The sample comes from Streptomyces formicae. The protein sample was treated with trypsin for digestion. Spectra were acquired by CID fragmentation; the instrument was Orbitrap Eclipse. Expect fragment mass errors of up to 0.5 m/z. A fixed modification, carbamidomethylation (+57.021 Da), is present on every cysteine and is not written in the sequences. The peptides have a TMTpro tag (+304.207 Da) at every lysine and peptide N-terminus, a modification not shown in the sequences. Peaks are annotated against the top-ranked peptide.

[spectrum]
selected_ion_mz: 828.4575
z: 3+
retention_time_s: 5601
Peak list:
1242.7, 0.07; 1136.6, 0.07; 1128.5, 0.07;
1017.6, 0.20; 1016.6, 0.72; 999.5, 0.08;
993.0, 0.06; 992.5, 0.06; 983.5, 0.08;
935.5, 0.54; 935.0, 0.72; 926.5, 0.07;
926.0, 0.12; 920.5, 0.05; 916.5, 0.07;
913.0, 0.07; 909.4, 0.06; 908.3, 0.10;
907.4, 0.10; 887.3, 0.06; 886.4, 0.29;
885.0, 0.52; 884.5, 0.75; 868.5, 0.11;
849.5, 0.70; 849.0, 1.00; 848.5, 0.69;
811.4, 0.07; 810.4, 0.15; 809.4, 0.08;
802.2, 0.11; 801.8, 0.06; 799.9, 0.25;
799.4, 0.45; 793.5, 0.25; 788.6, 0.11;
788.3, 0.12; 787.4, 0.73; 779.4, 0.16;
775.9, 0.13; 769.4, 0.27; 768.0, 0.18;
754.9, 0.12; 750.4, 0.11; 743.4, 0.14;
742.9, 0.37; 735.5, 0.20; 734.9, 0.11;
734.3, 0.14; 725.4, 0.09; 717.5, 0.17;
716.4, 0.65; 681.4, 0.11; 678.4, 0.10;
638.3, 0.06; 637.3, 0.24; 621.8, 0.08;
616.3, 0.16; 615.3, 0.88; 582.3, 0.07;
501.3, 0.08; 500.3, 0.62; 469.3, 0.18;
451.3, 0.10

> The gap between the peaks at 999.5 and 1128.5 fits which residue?
Peak-to-peak difference 129.0; matches glutamate (E), residue mass 129.0.

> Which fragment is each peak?
* 500.3 = y4
* 615.3 = y5 +D
* 716.4 = y6 +T
* 787.4 = y7 +A
* 886.4 = y8 +V
* 999.5 = y9 +L
* 1128.5 = y10 +E
* 734.9 = y13++ +PEI
* 735.5 = b4
* 848.5 = b5 +L
* 1016.6 = b7 +PA
* 1242.7 = b9 +PE
* 678.4 = b10++ +I
* 742.9 = b11++ +E
* 799.4 = b12++ +L
* 849.0 = b13++ +V
* 884.5 = b14++ +A
* 935.0 = b15++ +T
* 992.5 = b16++ +D
* 769.4 = y7-H2O
* 868.5 = y8-H2O
* 725.4 = y13-H2O++
* 983.5 = b16-H2O++
* 501.3 = y4 M+1
* 616.3 = y5 M+1
* 788.3 = y7 M+1
* 887.3 = y8 M+1
* 1017.6 = b7 M+1

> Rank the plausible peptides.
SLTELPAPEIELVATDPVER
Estimated probability: 99%
Alternatives: -

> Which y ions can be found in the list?
y4, y5, y6, y7, y8, y9, y10 and y13.

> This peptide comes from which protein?
Dihydrofolate reductase (KY5_5564, A0A291QG42), residues 99 to 118.

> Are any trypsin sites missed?
It has none.